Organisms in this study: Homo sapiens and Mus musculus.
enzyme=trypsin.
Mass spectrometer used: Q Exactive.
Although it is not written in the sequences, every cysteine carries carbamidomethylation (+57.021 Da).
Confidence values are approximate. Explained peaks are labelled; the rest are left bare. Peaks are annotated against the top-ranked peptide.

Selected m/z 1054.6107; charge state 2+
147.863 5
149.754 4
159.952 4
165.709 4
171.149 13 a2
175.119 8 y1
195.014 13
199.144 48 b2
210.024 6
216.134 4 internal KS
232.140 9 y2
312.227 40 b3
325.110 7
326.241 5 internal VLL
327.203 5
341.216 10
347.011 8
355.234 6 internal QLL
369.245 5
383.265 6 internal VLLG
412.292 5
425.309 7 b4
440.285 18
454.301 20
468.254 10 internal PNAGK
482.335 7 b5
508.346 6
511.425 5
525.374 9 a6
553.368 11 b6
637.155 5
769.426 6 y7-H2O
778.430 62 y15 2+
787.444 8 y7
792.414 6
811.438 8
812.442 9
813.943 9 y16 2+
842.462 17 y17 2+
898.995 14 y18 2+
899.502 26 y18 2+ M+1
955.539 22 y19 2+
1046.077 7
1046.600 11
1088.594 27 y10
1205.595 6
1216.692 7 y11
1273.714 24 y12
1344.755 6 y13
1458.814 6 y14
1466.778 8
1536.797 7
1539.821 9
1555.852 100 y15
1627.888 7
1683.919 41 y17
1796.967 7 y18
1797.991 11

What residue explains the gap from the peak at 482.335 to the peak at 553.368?
The spacing of 71.033 matches alanine (A), whose residue mass is 71.037.

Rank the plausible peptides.
  VVLLGAPNAGKSTLSNQLLGR - 0.99